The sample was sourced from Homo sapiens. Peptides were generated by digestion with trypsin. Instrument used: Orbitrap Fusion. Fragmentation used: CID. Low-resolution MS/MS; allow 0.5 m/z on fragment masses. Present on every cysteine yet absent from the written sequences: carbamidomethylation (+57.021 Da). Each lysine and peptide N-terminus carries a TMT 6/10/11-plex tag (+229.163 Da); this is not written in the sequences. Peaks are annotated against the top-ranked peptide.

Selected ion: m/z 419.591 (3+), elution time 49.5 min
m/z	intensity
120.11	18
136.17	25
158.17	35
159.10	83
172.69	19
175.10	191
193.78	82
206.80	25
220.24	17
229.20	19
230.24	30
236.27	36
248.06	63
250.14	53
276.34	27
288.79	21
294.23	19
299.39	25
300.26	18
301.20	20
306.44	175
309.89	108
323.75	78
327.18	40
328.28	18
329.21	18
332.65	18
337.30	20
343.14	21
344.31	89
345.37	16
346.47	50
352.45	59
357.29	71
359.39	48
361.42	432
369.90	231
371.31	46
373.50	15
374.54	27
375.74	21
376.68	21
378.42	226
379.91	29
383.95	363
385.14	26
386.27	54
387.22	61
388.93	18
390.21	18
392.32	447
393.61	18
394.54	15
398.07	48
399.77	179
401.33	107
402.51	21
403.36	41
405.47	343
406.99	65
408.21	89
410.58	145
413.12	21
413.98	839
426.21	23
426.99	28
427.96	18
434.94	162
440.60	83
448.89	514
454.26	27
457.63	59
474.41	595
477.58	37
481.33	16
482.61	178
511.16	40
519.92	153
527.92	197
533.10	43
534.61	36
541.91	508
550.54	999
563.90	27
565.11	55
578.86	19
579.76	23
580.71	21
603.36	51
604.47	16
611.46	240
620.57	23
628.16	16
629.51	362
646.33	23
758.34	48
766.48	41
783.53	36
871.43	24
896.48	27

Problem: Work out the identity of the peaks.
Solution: y1 +R (175.10) | y2 +W (361.42) | y3 +L (474.41) | y4 +H (611.46) | y4^2 (306.44) | y5^2 +F (379.91) | b1 +R (386.27) | b1^2 (193.78) | b4 +IFH (783.53) | b4^2 (392.32) | b5^2 +L (448.89) | b6^2 +W (541.91) | y2-NH3 (344.31) | b3-NH3 (629.51) | precursor-H2O^3 (413.98) | W immonium (159.10)

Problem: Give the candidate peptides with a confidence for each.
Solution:
1) RIFHLWR, 99%

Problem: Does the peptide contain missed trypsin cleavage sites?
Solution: 1, namely after R1.

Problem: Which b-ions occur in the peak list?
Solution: b1, b4, b5 and b6.

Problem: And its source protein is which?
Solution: Unconventional myosin-Ib (MYO1B, O43795), residues 916 to 922.

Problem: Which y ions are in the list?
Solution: y1, y2, y3, y4 and y5.